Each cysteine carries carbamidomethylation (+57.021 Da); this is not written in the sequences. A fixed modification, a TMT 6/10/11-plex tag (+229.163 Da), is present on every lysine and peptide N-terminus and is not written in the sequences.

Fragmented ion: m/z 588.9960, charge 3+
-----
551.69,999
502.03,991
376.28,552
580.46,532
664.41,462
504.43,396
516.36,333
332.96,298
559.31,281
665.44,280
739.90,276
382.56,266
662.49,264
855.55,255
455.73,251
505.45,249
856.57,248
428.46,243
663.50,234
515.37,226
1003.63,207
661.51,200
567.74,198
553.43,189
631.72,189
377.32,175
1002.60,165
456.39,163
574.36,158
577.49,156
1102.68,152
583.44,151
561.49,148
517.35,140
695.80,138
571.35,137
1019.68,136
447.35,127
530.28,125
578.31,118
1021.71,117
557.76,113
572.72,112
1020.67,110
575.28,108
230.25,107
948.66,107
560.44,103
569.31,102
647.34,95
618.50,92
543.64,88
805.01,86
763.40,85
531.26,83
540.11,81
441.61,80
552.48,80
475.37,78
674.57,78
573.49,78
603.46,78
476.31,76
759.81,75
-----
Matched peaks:
mz,ion
332.96,y3++
376.28,y1+
377.32,y1+ isotope
428.46,b6++
455.73,y5++
502.03,b7++
504.43,y2+
530.28,b3+
551.69,b8++
618.50,y8++
631.72,b9++
647.34,y3-NH3+
664.41,y3+
695.80,b10++
763.40,y4+
855.55,b6+
1002.60,b7+
Proposed peptides:
- SNVPEVFVCQK	99%
Explained intensity: 42%
Bonds covered: 6 of 10
Precursor neutral mass: 1763.966 Da
Order not fixed by the main ion series: S1-V3, P4-V6

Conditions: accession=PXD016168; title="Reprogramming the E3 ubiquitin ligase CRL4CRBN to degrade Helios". The specimen is from Homo sapiens. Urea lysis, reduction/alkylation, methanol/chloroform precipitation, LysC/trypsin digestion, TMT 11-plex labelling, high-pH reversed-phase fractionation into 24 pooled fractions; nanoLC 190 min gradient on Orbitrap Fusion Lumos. Sample conditions: run type: fraction series; strain: Jurkat; material: cells; health: T-cell acute lymphoblastic leukemia cell line; time: 4 hours; tmt channels: vehicle (DMSO) x3, ALV1 1 µM, ALV2 1 µM; fraction: 17. The protein sample was treated with trypsin for digestion. The measurements used Orbitrap Fusion Lumos as the mass spectrometer and CID for fragmentation. Fragment m/z values are accurate only to about 0.5.